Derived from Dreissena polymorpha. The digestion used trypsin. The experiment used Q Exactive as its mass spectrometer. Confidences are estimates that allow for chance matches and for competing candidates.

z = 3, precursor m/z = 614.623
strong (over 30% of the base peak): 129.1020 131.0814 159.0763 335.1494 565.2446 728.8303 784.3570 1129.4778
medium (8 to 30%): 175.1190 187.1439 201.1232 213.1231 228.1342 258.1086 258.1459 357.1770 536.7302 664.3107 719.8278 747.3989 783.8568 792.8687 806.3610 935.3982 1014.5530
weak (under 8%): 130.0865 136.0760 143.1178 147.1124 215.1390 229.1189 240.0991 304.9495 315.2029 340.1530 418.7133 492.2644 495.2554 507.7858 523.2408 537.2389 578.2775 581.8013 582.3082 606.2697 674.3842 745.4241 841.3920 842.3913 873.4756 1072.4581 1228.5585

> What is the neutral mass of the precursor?
1840.847 Da, i.e. (m/z − 1.00728) × 3.

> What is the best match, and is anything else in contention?
SAVQEVVGHENNKDC[Carbamidomethyl]R
ID confidence: very strong

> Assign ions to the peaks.
y2 (335.1494); a2 (131.0814); b2 (159.0763); y13-NH3 2+ (784.3570); y9 (1129.4778); y9 2+ (565.2446); y12 2+ (728.8303); y7 (935.3982); internal-EV-CO (201.1232); internal-VQ (228.1342); y11 2+ (664.3107); y13-H2O 2+ (783.8568); internal-VQE (357.1770); y6 (806.3610); y1 (175.1190); internal-QE (258.1086); y8 2+ (536.7302); y12-H2O 2+ (719.8278); y13 2+ (792.8687); b3 (258.1459); y14 2+ (842.3913); internal-EV (229.1189); y10-NH3 2+ (606.2697); y8 (1072.4581); y10 (1228.5585); y4 (578.2775); internal-QE-H2O (240.0991)

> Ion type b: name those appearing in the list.
b2 and b3.